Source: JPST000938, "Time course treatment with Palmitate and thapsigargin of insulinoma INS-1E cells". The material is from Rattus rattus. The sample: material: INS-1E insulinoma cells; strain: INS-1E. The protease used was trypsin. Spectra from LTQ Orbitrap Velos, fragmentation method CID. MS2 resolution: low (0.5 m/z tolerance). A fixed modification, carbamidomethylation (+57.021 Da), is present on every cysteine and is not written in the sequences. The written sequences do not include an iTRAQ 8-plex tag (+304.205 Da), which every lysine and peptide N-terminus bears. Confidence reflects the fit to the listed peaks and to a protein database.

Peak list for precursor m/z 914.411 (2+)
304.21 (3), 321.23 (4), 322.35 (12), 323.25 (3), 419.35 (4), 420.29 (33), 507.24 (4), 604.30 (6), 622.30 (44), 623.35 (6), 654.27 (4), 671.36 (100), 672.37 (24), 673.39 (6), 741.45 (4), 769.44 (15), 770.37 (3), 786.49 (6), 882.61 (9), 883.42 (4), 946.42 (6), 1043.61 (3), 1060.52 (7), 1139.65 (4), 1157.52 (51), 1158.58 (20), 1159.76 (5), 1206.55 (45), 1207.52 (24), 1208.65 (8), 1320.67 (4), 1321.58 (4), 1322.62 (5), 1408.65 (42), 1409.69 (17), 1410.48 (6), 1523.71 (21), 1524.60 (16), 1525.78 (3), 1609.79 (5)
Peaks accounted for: y2 at 304.21, y5 at 671.36, y6 at 786.49, y7 at 946.42, y9 at 1206.55, y10 at 1321.58, y11 at 1408.65, b1 at 420.29, b2 at 507.24, b3 at 622.30, b4 at 769.44, b5 at 882.61, b7 at 1157.52, b8 at 1320.67, y5-NH3 at 654.27, b3-H2O at 604.30, b7-H2O at 1139.65, a4 at 741.45, b3 isotope at 623.35, y5 isotope at 672.37, b4 isotope at 770.37, b5 isotope at 883.42, b7 isotope at 1158.58, y9 isotope at 1207.52, y11 isotope at 1409.69
Interpretation: DSDFLCDYGFER
P(correct): 99%
Mods: only the fixed ones
Formula: C73[13C]7H114N19[15N]O27S
Theoretical neutral mass: 1826.8088 Da
Matched intensity: 82%
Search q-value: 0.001
Observed mass: 1826.807 Da
Stretches of unproven order: G9-F10, E11-R12